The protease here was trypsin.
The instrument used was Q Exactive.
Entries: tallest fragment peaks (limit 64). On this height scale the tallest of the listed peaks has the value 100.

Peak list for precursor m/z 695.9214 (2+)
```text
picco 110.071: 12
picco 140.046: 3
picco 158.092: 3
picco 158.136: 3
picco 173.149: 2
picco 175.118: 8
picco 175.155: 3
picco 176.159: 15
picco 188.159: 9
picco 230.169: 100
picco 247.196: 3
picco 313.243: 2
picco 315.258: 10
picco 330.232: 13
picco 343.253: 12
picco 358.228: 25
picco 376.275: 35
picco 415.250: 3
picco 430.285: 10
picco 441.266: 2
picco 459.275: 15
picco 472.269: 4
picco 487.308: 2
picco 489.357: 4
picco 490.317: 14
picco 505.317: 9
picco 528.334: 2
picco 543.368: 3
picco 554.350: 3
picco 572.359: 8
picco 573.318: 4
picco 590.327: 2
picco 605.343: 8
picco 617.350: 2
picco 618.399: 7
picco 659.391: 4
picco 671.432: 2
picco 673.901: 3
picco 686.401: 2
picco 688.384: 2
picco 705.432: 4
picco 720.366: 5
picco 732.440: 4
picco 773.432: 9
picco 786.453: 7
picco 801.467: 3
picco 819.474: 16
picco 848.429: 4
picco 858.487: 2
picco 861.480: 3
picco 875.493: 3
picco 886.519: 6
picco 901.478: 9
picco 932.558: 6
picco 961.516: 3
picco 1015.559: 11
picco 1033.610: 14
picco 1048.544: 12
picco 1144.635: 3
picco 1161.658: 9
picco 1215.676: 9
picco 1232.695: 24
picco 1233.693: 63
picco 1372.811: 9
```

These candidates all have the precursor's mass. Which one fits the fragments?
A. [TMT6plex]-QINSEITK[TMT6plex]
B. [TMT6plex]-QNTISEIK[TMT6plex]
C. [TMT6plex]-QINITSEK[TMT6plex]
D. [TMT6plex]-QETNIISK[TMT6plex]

The answer is B, [TMT6plex]-QNTISEIK[TMT6plex]. Counting the matched b and y ions gives 4 for A, 11 for B, 6 for C and 4 for D.

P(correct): 99%
Ions assigned: 230.169: cleaved tag; 330.232: a1; 358.228: b1; 376.275: y1; 472.269: b2; 489.357: y2; 573.318: b3; 618.399: y3; 686.401: b4; 705.432: y4; 773.432: b5; 1015.559: b7; 1033.610: y7